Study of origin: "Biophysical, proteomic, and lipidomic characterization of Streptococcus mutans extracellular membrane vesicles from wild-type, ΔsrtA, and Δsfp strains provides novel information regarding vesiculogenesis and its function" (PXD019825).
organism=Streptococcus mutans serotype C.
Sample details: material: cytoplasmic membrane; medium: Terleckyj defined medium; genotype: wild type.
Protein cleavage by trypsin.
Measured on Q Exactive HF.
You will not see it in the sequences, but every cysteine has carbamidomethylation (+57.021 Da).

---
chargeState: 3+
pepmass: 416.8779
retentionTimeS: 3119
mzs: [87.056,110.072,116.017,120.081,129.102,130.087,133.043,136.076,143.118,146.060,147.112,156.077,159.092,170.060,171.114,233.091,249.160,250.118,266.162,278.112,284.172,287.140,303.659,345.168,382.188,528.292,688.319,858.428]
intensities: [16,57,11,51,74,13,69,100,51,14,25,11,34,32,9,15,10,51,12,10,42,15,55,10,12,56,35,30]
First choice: NYLGLCPFHK [99%]
Modifications: only the fixed ones
Molecular formula: C58H85N15O14S
Calculated monoisotopic mass: 1247.6121 Da
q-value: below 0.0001
Taxon: Streptococcus mutans
Measured neutral mass: 1247.612 Da
Residues the ladder does not order: N1-Y2, G4-L5, P7-F8
Marked peaks:
a1 87.056
imm. H 110.072
imm. F 120.081
y1-H2O 129.102
y1-NH3 130.087
imm. C(cam) 133.043
imm. Y 136.076
internal LG-CO 143.118
y1 147.112
internal LG 171.114
a2 250.118
y2-H2O 266.162
b2 278.112
y2 284.172
internal PFH 382.188
y4 528.292
y5 688.319
y7 858.428